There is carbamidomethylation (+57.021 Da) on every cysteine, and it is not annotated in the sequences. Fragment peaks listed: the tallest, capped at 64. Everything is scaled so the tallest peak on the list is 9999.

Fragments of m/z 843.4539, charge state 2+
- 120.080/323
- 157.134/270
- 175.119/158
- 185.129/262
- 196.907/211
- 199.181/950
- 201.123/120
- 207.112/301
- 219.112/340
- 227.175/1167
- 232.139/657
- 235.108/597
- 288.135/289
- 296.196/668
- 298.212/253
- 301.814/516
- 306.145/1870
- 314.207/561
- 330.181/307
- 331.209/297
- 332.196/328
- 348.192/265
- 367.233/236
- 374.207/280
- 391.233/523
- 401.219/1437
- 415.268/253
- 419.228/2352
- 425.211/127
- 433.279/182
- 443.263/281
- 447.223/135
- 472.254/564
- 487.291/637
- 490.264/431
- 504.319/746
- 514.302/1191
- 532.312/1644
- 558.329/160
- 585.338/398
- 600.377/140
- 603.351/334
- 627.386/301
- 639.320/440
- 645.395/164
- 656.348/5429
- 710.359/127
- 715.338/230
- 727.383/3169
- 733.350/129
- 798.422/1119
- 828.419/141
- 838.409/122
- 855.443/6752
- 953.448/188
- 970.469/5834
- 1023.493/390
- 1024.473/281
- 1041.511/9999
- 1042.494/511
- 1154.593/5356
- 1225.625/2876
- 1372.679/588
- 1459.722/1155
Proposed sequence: LLSFAIADGAAPNNVGR
Conf.: 99%
Runners-up: n/a
Chemical formula: C74H120N22O23
Precursor error: +2.1 ppm
Share of listed intensity explained: 89%
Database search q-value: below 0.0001
Taxon: Sordaria macrospora
Peak identities:
175.119  y1
232.139  y2
331.209  y3
656.348  y6
727.383  y7
798.422  y8
855.443  y9
970.469  y10
1041.511  y11
1154.593  y12
1225.625  y13
1372.679  y14
1459.722  y15
227.175  b2
314.207  b3
532.312  b5
645.395  b6
639.320  y6-NH3
710.359  y7-NH3
838.409  y9-NH3
953.448  y10-NH3
1023.493  y11-H2O
1024.473  y11-NH3
296.196  b3-H2O
443.263  b4-H2O
514.302  b5-H2O
627.386  b6-H2O
199.181  a2
504.319  a5
157.134  int. AI-CO
185.129  int. AI
201.123  int. LS
207.112  int. SF-CO
219.112  int. FA
235.108  int. SF
288.135  int. SFA-H2O
306.145  int. SFA
330.181  int. LSF-H2O
332.196  int. FAI
348.192  int. LSF
419.228  int. LSFA
425.211  int. PNNV
120.080  F immonium

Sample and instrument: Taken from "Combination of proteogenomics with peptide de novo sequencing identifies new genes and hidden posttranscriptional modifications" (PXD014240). The material is from Sordaria macrospora. Conditions of this sample: strain: R19027 (wild type); genotype: wild type; genome: PRJNA391581; material: mycelium; time: 7 days; medium: BMM liquid medium; method: trypsin digestion, pH 8. The digest was prepared with trypsin.